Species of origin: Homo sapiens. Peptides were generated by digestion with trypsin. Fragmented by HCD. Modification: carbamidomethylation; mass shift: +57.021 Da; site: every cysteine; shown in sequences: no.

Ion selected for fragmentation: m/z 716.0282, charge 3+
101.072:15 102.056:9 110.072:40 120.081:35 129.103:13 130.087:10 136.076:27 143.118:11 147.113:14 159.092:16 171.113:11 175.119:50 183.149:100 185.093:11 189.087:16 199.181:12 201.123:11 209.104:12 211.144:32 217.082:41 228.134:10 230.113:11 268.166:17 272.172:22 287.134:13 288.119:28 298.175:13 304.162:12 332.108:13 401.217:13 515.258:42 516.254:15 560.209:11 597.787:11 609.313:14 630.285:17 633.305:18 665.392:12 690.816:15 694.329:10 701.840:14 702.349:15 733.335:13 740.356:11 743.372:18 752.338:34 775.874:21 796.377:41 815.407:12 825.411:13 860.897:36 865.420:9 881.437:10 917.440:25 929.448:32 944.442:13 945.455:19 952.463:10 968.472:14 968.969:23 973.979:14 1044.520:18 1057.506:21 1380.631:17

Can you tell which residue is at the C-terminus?
R, arginine.

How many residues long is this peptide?
19 residues long.

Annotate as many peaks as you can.
175.119 [y1], 304.162 [y2], 401.217 [y3], 515.258 [y4], 630.285 [y5], 743.372 [y6], 929.448 [y7], 1057.506 [y8], 597.787 [y9++], 633.305 [y10++], 1380.631 [y11], 690.816 [y11++], 740.356 [y12++], 775.874 [y13++], 825.411 [y14++], 968.472 [y17++], 211.144 [b2], 268.166 [b3], 609.313 [b12++], 287.134 [y2-NH3], 183.149 [a2], 143.118 [LG-CO internal], 171.113 [LG internal], 209.104 [AH internal], 228.134 [QV internal], 230.113 [TQ internal], 101.072 [Imm-Q], 102.056 [Imm-E], 110.072 [Imm-H], 159.092 [Imm-W], 968.969 [y17++ 13C]

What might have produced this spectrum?
PLGTQVAVN(+0.98)AHQWLDNPER
Confidence: 99%

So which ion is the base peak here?
The ion a2 gives the peak at m/z 183.149; it corresponds to the first 2 residues (PL), charge 1+, minus CO.

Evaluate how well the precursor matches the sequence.
The computed m/z is 716.0274; the error is therefore +1.1 ppm.